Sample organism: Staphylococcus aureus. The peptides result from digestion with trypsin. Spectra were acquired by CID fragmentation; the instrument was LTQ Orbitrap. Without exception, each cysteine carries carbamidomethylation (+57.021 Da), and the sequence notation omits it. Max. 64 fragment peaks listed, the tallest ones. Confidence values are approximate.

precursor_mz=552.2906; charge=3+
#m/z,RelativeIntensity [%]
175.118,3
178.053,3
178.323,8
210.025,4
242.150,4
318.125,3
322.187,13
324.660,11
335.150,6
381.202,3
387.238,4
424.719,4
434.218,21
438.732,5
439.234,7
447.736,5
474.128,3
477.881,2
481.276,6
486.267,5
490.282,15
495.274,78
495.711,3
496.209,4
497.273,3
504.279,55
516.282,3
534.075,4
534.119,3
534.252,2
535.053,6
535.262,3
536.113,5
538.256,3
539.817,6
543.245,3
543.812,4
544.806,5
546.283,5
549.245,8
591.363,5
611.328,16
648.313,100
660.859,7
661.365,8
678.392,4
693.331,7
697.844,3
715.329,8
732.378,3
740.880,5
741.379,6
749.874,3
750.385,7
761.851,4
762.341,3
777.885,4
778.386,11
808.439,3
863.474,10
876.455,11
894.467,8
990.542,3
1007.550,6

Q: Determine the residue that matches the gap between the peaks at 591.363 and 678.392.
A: Gap 87.029: serine (S), residue mass 87.032.

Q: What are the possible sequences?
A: VHQLISESIVDVCR 0.99

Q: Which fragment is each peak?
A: 648.313 y(5), 495.274 b(9)-H2O 2+, 504.279 b(9) 2+, 434.218 y(3), 611.328 b(11) 2+, 324.660 y(5) 2+, 876.455 b(8)-H2O, 661.365 b(6)-NH3, 549.245 y(4), 894.467 b(8), 660.859 b(12) 2+, 741.379 b(13) 2+ 13C, 1007.550 b(9), 335.150 y(2), 544.806 b(10)-H2O 2+, 740.880 b(13) 2+, 438.732 b(8)-H2O 2+, 546.283 parent-H2O 3+, 591.363 b(5), 447.736 b(8) 2+, 424.719 y(7) 2+, 242.150 QL internal, 678.392 b(6), 175.118 y(1), 381.202 y(6) 2+, 318.125 y(2)-NH3